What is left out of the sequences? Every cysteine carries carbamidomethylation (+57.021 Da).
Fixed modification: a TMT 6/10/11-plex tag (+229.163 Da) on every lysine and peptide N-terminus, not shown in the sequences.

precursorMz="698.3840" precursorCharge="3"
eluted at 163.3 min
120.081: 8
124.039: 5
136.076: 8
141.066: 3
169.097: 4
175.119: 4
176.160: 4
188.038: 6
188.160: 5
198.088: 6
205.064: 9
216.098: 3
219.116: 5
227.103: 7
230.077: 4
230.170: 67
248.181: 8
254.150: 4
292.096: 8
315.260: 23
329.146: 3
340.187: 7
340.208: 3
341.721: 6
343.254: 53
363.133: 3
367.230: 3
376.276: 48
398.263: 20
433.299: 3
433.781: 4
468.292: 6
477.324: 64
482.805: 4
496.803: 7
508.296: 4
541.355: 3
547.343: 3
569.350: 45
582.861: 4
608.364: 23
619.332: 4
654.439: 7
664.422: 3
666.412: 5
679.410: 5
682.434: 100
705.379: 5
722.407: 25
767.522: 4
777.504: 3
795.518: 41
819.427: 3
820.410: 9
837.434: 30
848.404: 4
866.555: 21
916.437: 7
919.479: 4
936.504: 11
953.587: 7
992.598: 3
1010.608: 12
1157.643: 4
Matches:
1. IPELLASGM[Oxidation]VDNMTK (0.99)
Modifications: oxidation on M9
Molecular formula: C85[13C]8H159N19[15N]2O28S2
Calculated mass: 2092.1314 Da
Precursor mass error: -0.6 ppm
Intensity explained: 81%
Bonds covered: 13 of 14
From protein: Leukocyte elastase inhibitor (SERPINB1, P30740)
Protein positions: 144-158
Measured neutral mass: 2092.130 Da
Peaks accounted for: y1 +K 376.28, y2 +T 477.32, y3 +M 608.36, y4 +N 722.41, y5 +D 837.43, y6 +V 936.50, b1 +I 343.25, b3 +PE 569.35, b4 +L 682.43, b5 +L 795.52, b6 +A 866.56, b7 +S 953.59, b8 +G 1010.61, b9 +M[Oxidation] 1157.64, y4-NH3 705.38, y5-H2O 819.43, y5-NH3 820.41, y6-NH3 919.48, b4-H2O 664.42, b5-H2O 777.50, b8-H2O 992.60, a1 315.26, a3 541.36, a4 654.44, a5 767.52, ASG-H2O internal 198.09, GM[Oxidation] internal 205.06, ASG internal 216.10, PE internal 227.10, DN internal 230.08, SGM[Oxidation] internal 292.10, VDN internal 329.15, PEL internal 340.19, ASGM[Oxidation] internal 363.13, cleaved tag 230.17

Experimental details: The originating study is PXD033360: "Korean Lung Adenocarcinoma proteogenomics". Sample organism: Homo sapiens. Recorded for this sample: material: lung tissue; clinical group: never-smoker lung adenocarcinoma without EGFR or ALK alteration; extract: tryptic peptides, high-pH reversed-phase fraction, global proteome; fraction: 16. The sample was digested using trypsin. Instrument: Q Exactive (fragmentation by HCD).